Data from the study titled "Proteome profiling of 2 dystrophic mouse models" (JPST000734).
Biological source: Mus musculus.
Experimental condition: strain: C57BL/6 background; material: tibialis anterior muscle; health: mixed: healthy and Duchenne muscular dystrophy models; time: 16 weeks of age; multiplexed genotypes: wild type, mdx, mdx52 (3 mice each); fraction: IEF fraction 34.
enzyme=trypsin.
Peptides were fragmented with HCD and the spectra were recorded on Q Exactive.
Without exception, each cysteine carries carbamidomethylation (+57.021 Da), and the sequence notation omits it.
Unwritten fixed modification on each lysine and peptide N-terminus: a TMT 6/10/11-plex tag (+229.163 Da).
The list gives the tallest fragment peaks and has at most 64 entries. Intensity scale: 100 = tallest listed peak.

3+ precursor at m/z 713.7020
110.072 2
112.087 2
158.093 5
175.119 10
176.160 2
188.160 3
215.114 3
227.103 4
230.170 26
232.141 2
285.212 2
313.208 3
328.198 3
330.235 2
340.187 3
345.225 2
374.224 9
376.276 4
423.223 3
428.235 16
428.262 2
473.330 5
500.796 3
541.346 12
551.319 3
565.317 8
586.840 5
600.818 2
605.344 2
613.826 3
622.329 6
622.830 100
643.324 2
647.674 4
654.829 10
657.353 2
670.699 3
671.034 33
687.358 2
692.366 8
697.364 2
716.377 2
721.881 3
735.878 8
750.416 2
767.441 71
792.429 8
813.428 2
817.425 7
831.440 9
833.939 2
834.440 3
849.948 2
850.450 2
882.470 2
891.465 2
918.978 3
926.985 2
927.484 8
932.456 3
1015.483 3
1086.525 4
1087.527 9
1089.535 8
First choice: M[+15.9949]DTNKEDPELM[+15.9949]LGR, probability 0.90
Modified residues: oxidation on M1 and oxidation on M11; Chemical formula: C83[13C]8H153N21[15N]2O31S2; Calculated mass: 2138.0753 Da; Precursor error: +4.1 ppm; Share of listed intensity explained: 40%; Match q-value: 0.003; Protein: Serine/threonine-protein kinase mTOR (Mtor, Q9JLN9); Species: Mus musculus
What each peak is:
  112.09 R-17 immonium
  158.09 y1-17
  175.12 y1
  215.11 y2-17
  230.17 whole tag
  232.14 y2
  328.20 y3-17
  345.23 y3
  428.24 b2-64
  428.26 y4-64
  541.35 y5-64
  605.34 y5
  643.32 b4-64
  654.83 b7^2
  692.37 prec-64^3
  716.38 y6-18
  767.44 y7-64
  813.43 y7-18
  831.44 y7
  882.47 y8-64